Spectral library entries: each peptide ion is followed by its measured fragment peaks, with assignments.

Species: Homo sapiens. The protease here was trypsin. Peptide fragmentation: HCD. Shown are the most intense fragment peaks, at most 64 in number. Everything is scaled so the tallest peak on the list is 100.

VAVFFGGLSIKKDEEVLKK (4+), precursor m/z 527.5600
    110.07 : 10
    113.06 : 34
    117.09 : 4
    120.08 : 100 "immonium F"
    129.10 : 28 "y1-H2O+"
    131.07 : 16
    133.09 : 31
    136.08 : 7
    143.12 : 83 "a2+"
    147.11 : 11 "y1+"
    157.09 : 3
    171.11 : 75 "b2+"
    175.12 : 3
    177.11 : 3
    187.14 : 62
    195.08 : 9
    215.14 : 25
    219.15 : 36 "internal VF-CO"
    225.16 : 6
    247.14 : 19 "internal VF"
    259.07 : 3
    267.15 : 29 "internal FF-CO"
    270.18 : 9 "b3+"
    272.17 : 3
    275.21 : 4 "y2+"
    295.14 : 10 "internal FF"
    318.18 : 3 "internal AVF"
    369.22 : 3
    373.22 : 4 "y6++"
    456.29 : 8
    503.31 : 10
    515.64 : 4
    519.28 : 3
    520.29 : 4
    532.08 : 3
    564.33 : 25 "y15+++"
    569.38 : 9
    589.11 : 3
    589.35 : 3
    608.02 : 3
    613.35 : 16 "y16+++"
    613.69 : 27 "y16+++ 13C"
    613.87 : 3
    633.33 : 3
    633.83 : 8
    646.37 : 9 "y17+++"
    658.89 : 10 "y11++"
    667.36 : 7
    670.40 : 8
    671.74 : 3
    708.39 : 3
    708.89 : 4
    711.41 : 3
    743.94 : 8 "y13++"
    744.44 : 9 "y13++ 13C"
    752.45 : 3
    754.38 : 10
    763.45 : 4 "y14-H2O++"
    772.45 : 66 "y14++"
    772.96 : 73 "y14++ 13C"
    836.98 : 4 "y15-H2O++"
    841.42 : 71
    845.99 : 74 "y15++"
    919.53 : 34 "y16++"
ID confidence: secure, 99%